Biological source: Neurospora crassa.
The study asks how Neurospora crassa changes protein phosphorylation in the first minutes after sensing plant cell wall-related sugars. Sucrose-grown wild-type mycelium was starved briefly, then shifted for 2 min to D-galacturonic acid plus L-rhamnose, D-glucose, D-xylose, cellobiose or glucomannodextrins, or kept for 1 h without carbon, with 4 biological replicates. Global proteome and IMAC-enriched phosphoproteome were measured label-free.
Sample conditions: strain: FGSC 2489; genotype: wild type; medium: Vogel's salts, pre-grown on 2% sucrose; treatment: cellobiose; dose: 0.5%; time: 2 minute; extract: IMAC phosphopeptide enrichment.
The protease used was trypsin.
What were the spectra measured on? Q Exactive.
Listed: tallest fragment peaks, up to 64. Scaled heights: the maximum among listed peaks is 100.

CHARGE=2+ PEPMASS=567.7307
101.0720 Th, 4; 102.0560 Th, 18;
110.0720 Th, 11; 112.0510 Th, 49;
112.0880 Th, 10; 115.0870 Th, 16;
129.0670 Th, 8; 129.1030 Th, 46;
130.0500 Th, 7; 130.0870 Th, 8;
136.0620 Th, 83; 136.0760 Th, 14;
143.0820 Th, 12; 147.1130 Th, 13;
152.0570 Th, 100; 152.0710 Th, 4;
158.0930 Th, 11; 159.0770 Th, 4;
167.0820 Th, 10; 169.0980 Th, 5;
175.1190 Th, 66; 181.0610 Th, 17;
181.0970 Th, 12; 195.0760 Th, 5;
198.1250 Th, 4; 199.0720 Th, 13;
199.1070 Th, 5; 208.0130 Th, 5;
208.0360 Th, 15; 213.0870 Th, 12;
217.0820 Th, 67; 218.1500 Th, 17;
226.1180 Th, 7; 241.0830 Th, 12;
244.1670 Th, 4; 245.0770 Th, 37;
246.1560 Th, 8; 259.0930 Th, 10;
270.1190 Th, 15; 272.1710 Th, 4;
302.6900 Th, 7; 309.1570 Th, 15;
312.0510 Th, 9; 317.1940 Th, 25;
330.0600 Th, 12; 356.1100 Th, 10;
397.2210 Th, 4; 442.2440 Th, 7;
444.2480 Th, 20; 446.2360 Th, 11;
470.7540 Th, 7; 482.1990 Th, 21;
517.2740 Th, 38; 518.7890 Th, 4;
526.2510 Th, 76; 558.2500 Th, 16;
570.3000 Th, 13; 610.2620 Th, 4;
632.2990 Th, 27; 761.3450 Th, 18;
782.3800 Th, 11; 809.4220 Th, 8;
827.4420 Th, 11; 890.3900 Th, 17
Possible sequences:
#1 DEEEDAEAAR | confident, 99%
Mods: none; Elemental formula: C43H67N13O23; Matched intensity: 31%; Backbone bonds with an ion: 8 of 9; Termini: one end was not made by the enzyme; Order taken from the database: D1-E2
Peak annotations: 175.12 -> y1+ | 246.16 -> y2+ | 317.19 -> y3+ | 446.24 -> y4+ | 517.27 -> y5+ | 632.30 -> y6+ | 761.35 -> y7+ | 890.39 -> y8+ | 245.08 -> b2+ | 158.09 -> y1-NH3+ | 356.11 -> b3-H2O+ | 217.08 -> a2+ | 102.06 -> imm. E | 112.09 -> imm. R-NH3